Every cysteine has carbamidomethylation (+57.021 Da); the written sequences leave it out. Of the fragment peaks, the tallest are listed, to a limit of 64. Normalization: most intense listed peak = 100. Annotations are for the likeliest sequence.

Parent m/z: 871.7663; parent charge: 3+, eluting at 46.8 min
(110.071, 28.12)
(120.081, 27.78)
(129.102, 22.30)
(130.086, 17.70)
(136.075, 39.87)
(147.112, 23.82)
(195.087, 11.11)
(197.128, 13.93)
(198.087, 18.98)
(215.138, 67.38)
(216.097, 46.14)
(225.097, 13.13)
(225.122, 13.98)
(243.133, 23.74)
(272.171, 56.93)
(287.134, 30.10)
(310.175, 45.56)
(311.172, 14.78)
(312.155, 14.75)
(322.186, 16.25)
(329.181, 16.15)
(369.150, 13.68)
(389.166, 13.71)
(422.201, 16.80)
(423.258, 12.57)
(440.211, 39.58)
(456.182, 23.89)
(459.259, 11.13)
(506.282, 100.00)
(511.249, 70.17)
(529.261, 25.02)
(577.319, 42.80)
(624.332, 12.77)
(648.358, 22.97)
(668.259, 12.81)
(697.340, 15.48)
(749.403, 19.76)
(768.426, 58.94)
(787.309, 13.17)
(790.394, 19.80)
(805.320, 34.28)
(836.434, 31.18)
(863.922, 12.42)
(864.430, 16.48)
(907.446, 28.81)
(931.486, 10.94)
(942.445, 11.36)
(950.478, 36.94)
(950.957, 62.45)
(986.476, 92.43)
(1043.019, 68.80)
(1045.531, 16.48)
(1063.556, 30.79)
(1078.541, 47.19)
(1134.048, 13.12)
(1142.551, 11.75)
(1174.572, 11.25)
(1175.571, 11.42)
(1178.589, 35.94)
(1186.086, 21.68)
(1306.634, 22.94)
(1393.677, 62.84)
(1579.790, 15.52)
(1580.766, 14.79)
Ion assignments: 272.17 = y2 +PR | 506.28 = y4 +PH | 577.32 = y5 +A | 648.36 = y6 +A | 749.40 = y7 +T | 836.43 = y8 +S | 950.48 = y9 +N | 1063.56 = y10 +L | 1178.59 = y11 +D | 1306.63 = y12 +Q | 1393.68 = y13 +S | 697.34 = y13++ | 1579.79 = y15 +SV | 790.39 = y15++ | 863.92 = y16++ +F | 907.45 = y17++ +S | 950.96 = y18++ +S | 986.48 = y19++ +A | 1043.02 = y20++ +L | 1078.54 = y21++ +A | 1186.09 = y23++ +SQ | 243.13 = b2 +EL | 529.26 = b5 +SQA | 942.45 = y18-NH3++ | 1134.05 = y22-NH3++ | 225.12 = b2-H2O | 312.16 = b3-H2O | 440.21 = b4-H2O | 511.25 = b5-H2O | 624.33 = b6-H2O | 215.14 = a2 | 198.09 = internal-SQ-H2O | 216.10 = internal-SQ | 287.13 = internal-SQA | 311.17 = internal-LSQ-H2O | 329.18 = internal-LSQ | 110.07 = Imm-H | 120.08 = Imm-F | 864.43 = y16++ isotope
ID: ELSQALASSFSVSQDLNSTAAPHPR
Probability: 0.99
Modified residues: none
Chemical formula: C111H177N33O40
Calculated mass: 2612.2831 Da
Error: -2.3 ppm
Share of listed intensity explained: 73%
Backbone bonds with an ion: 19 of 24
Species: Homo sapiens
Precursor neutral mass: 2612.277 Da
Order not shown by the fragments: E1-L2, S3-Q4, S11-V12, P22-H23, P24-R25

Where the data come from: Organism: Homo sapiens. Peptides were fragmented with HCD.